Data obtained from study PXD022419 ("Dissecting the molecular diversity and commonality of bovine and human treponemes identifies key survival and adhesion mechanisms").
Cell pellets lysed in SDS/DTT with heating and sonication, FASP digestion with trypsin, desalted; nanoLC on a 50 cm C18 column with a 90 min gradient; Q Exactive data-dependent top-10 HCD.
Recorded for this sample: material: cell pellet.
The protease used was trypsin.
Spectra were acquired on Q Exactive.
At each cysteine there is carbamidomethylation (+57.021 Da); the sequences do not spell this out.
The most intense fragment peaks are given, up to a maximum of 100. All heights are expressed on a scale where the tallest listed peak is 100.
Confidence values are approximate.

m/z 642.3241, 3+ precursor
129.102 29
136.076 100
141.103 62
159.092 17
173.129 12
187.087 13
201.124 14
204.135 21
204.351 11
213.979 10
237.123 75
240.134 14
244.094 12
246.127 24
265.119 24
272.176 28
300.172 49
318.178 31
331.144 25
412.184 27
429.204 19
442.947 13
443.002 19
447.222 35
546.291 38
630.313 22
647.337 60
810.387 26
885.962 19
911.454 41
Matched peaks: 129.102 y1-18 | 136.076 imm Y | 159.092 imm W | 173.129 int(VT-28) | 201.124 int(VT) | 204.135 y2 | 237.123 int(TY-28) | 244.094 int(EN) | 265.119 int(TY) | 272.176 a2 | 300.172 b2 | 318.178 y3 | 331.144 int(CLG) | 447.222 y4 | 546.291 y5 | 630.313 b5 | 647.337 y6 | 911.454 y8
Peptide candidates:
1. LWCLGVEGVTYTVENGK, 99%
Modifications: only the fixed ones
Formula: C86H133N21O27S
Calculated monoisotopic mass: 1923.9400 Da
Error: +5.4 ppm
Bonds covered: 8 of 16
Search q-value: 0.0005
Protein: Extracellular solute-binding protein (HMPREF9195_01649, A0AA87TEN7)
Measured neutral mass: 1923.950 Da
Stretches of unproven order: L1-W2, C3-G5, V6-V9, T10-Y11, G16-K17